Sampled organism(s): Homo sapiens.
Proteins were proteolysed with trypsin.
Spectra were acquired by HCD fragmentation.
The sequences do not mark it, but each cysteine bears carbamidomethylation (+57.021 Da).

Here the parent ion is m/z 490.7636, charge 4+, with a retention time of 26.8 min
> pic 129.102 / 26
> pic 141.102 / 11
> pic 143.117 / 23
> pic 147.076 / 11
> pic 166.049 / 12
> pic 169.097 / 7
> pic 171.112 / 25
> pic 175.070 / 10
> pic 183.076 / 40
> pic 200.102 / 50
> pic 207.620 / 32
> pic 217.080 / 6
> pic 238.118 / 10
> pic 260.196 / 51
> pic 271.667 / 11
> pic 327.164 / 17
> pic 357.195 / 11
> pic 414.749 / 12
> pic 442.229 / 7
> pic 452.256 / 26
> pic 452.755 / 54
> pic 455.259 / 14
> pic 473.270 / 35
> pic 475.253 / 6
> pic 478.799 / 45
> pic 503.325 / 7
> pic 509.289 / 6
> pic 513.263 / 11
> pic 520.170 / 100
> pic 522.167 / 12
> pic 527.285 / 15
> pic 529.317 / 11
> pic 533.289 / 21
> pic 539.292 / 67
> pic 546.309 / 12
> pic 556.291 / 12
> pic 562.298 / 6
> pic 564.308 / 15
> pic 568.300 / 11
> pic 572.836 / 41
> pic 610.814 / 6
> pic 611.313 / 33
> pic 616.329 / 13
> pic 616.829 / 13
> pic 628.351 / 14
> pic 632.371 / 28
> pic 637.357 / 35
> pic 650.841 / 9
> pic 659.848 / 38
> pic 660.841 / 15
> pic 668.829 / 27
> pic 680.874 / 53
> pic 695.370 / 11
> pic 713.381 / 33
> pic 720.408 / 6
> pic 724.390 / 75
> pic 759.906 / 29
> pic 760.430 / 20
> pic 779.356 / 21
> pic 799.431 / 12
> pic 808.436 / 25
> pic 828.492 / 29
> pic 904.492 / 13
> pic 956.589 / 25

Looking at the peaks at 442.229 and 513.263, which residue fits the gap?
The gap is 71.034, which matches alanine (A), residue mass 71.037.

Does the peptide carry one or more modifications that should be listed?
Yes. Present: deamidation on Q9.

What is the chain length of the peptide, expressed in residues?
Residue count: 19.

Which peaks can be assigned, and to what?
y13^2 = 724.390; y15^3 = 539.292; y12^2 = 680.874; y8^2 = 478.799; y10^2 = 572.836; y11^2 = 637.357; y14^2 = 759.906; y5 = 632.371; y1-H2O = 129.102; y15^2 = 808.436; y8 = 956.589; b2 = 171.112; a2 = 143.117; b4-H2O = 327.164; y11-H2O^2 = 628.351; y15-H2O^2 = 799.431; b6 = 513.263; y16^3 = 568.300; y9^2 = 529.317; b5 = 442.229; y4 = 503.325

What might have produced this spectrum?
1. VASSPASSQ[Deamidated]STPVKETVRK (almost certain, 99%)

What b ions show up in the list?
b2, b5 and b6.

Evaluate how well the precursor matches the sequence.
The theoretical m/z is 490.7641, which gives an error of -1.0 ppm.

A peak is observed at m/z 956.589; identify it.
The peak at m/z 956.589 belongs to y8, i.e. the last 8 residues (PVKETVRK), charge 1+.

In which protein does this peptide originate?
MORC family CW-type zinc finger protein 1 (MORC1, Q86VD1), residues 802 to 820.